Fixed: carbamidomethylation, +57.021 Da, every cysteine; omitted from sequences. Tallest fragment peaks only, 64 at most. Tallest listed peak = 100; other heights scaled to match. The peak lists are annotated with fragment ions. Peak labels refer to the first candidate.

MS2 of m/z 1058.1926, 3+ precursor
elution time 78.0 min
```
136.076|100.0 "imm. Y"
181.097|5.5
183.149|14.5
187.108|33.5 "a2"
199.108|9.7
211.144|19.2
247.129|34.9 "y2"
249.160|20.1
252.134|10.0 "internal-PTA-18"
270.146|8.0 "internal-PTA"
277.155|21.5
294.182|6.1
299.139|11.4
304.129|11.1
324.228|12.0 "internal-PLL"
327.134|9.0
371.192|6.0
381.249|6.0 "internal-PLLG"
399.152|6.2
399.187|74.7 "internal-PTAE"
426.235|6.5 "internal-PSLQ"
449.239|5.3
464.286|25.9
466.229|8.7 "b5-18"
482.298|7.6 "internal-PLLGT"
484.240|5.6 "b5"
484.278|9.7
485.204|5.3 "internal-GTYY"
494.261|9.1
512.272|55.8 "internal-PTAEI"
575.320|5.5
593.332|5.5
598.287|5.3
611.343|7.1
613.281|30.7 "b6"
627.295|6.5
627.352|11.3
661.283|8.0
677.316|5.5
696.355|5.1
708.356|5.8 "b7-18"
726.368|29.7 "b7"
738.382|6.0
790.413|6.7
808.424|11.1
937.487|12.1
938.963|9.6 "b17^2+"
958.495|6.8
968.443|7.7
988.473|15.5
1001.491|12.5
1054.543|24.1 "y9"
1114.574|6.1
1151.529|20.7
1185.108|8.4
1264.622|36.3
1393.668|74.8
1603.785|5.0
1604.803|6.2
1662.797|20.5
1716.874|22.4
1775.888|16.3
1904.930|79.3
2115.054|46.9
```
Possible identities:
#1 DVPTAEIPSLQGKDDFYIEPLLGTYYLD (0.60)
Measured neutral mass: 3171.556 Da

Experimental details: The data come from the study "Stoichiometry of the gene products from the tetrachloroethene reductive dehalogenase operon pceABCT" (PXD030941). The sample was digested using trypsin. The measurements were made on Orbitrap Exploris 480.